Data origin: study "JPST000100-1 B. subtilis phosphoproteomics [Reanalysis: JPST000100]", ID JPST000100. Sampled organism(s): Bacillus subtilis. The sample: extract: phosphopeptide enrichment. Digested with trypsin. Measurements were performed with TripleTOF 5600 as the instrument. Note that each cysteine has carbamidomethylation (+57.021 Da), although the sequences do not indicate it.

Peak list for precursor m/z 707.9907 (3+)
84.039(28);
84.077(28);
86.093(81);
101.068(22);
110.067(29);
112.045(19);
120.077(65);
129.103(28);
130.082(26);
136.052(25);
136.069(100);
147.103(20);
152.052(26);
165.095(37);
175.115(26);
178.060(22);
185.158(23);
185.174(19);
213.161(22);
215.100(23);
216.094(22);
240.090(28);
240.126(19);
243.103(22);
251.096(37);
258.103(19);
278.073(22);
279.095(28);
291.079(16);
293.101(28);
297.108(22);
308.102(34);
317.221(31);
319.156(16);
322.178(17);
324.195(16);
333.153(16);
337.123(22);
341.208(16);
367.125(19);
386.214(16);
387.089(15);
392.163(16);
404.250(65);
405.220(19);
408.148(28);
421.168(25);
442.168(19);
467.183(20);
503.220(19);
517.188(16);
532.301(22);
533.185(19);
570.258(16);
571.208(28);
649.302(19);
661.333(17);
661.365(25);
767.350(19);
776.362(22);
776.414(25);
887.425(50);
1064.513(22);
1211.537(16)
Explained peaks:
- y1-18, 129.103
- b2, 279.095
- y3, 317.221
- y6-18(2+), 322.178
- y4, 404.250
- b3, 442.168
- y5, 532.301
- b4, 571.208
- y13(2+), 776.362
- y8-17, 887.425
- y10, 1211.537
Peptide call: YDYEQLVFCQDEQSGLK
Probability: 90%
Runners-up: n/a
Modifications: only the fixed ones | Mass error: +6.7 ppm | Share of listed intensity explained: 19% | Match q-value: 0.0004 | Organism: Bacillus subtilis | Neutral mass: 2120.950 Da | Residues whose order the peaks leave open: Y1-D2, Q5-V7, F8-E12, G15-K17